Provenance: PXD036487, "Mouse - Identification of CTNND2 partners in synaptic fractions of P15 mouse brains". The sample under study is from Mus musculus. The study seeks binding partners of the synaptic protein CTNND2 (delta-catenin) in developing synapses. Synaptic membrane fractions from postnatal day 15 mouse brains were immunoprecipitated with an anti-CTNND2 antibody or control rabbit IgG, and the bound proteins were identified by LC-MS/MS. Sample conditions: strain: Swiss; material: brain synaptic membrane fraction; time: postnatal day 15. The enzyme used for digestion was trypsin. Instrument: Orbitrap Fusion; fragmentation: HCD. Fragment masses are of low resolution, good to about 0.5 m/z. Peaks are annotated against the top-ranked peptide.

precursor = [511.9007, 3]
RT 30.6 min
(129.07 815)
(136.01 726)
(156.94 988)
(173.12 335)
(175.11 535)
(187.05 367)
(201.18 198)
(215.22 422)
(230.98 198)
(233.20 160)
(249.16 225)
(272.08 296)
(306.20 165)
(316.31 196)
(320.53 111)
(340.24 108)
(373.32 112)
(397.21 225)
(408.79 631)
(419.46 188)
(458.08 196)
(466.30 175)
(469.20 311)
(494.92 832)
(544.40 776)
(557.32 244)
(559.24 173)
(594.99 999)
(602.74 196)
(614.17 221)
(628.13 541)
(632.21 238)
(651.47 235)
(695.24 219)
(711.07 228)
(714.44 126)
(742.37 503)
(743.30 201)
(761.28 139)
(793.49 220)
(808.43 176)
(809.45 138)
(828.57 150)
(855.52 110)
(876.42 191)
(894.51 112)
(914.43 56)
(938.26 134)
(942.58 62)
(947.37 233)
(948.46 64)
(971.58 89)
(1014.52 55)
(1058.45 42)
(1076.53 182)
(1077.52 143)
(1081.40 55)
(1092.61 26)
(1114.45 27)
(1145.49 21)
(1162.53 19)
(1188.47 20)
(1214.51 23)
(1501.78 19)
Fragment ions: 175.11 y1 | 306.20 y2 | 469.20 y3 | 632.21 y4 | 761.28 y5 | 876.42 y6 | 947.37 y7 | 1076.53 y8 | 602.74 y9^2 | 711.07 y11^2 | 215.22 b2 | 1058.45 y8-H2O | 651.47 y10-H2O^2 | 187.05 a2 | 136.01 imm(Y) | 948.46 y7 iso1 | 1077.52 y8 iso1
Candidates:
1) LTDKEADEYYMR (near certain)
Modifications: none | Elemental formula: C66H100N16O24S | Calculated mass: 1532.6817 Da | Mass error: -0.9 ppm | Backbone bonds with an ion: 11 of 11 | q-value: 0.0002 | Organism: Mus musculus | Stretches of unproven order: none